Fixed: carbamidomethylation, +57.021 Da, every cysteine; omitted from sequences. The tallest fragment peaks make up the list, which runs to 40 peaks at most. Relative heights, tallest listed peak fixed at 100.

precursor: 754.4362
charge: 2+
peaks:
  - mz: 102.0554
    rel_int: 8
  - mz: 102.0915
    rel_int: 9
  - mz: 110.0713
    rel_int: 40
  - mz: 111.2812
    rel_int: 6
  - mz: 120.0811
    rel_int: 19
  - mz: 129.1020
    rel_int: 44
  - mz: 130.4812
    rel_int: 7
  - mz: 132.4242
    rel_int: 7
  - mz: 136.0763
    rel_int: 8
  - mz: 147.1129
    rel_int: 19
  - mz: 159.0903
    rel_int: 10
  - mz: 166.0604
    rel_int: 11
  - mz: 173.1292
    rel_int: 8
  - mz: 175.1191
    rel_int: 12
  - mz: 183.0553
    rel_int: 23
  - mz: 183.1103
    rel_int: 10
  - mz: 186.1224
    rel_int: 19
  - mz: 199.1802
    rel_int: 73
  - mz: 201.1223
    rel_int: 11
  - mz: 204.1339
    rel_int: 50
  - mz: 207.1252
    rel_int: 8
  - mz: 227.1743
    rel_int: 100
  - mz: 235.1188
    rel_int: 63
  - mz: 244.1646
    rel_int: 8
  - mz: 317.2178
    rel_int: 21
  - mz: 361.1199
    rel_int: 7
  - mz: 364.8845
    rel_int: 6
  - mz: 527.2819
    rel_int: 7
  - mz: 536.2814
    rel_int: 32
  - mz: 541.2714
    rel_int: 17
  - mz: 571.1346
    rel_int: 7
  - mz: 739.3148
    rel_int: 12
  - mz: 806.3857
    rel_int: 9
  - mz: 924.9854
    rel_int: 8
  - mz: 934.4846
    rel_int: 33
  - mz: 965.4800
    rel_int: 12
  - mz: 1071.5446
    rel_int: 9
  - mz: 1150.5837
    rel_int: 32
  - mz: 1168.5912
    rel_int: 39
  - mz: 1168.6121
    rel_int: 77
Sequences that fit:
1) LLIPHSQMGTLIGK (confidence 99%)
Modified residues: none | Calculated monoisotopic mass: 1506.8592 Da | Bonds covered: 6 of 13 | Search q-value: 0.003 | Source protein: Hek2 protein (DASC09_054000, A0AAV5QV56)
Fragment matches: 227.17 = b2, 1168.61 = y11, 199.18 = a2, 235.12 = internal-PH, 204.13 = y2, 129.10 = y1-H2O, 110.07 = Imm-H, 536.28 = y10²⁺, 317.22 = y3, 186.12 = y2-H2O, 147.11 = y1, 1071.54 = y10, 207.13 = internal-PH-CO, 527.28 = y10-H2O²⁺

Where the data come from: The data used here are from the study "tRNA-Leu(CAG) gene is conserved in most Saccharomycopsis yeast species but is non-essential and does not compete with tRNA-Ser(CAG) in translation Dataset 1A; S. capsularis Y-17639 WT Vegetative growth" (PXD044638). This one is from Saccharomycopsis capsularis. Experimental condition: strain: NRRL Y-17639; genotype: wild type; material: cells; medium: YPD agar; time: vegetative growth, 3 days. For digestion, trypsin was used. Run on Q Exactive. The peak lists were processed by MaxQuant, which moves fragments of known charge to their 1+ m/z.